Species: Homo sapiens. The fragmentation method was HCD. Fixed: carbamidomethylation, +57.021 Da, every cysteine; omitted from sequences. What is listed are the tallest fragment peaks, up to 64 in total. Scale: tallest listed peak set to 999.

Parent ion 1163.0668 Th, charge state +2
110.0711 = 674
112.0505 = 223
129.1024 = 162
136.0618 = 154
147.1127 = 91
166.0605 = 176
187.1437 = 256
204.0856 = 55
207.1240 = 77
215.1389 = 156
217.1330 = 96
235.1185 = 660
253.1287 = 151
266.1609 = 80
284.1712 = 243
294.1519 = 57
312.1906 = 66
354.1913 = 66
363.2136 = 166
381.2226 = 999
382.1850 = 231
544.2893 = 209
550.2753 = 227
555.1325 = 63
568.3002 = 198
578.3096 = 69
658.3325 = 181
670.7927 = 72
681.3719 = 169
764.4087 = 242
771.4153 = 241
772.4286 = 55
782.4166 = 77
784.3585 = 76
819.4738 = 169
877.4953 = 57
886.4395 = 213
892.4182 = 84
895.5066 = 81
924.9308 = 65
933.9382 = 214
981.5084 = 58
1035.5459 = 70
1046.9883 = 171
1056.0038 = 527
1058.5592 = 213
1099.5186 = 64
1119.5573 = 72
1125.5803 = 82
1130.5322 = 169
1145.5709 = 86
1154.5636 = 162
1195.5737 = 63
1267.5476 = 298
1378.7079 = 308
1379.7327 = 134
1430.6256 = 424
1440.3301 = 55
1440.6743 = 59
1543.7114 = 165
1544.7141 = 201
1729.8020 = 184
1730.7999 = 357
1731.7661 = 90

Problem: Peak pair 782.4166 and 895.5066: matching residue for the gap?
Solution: Gap of 113.0900 observed, consistent with residue mass 113.0841 for leucine or isoleucine (L/I).

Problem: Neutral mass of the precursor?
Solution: Applying (m/z − 1.00728) × 2 yields 2324.119 Da.

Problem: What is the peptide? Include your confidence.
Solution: TLPFHSVIYHEDDINYPHK, 0.99

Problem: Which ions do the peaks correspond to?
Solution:
H immonium 110.0711
y1-H2O 129.1024
y1 147.1127
a2 187.1437
int. PH-CO 207.1240
b2 215.1389
int. PH 235.1185
y2-H2O 266.1609
y2 284.1712
b3 312.1906
y3-H2O 363.2136
y3 381.2226
int. PFH 382.1850
y4 544.2893
b5-H2O 578.3096
y5 658.3325
int. PFHSVI 681.3719
b7-H2O 764.4087
y6 771.4153
b7 782.4166
b8-H2O 877.4953
y7 886.4395
b8 895.5066
y15-H2O^2 924.9308
y15^2 933.9382
y17-H2O^2 1046.9883
y17^2 1056.0038
b9 1058.5592
precursor-NH3^2 1154.5636
y10 1267.5476
y11 1430.6256
y12 1543.7114
y12 13C 1544.7141
y14 1729.8020
y14 13C 1730.7999

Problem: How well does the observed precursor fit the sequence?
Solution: The theoretical value, m/z 1163.0686, yields a relative error of -1.5 ppm.

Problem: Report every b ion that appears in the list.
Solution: b2, b3, b7, b8 and b9.

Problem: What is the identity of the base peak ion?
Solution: The identity of the m/z 381.2226 peak is y3: the last 3 residues (PHK), charge 1+.

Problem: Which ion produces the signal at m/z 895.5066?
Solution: m/z 895.5066 = b8; the first 8 residues (TLPFHSVI), charge 1+.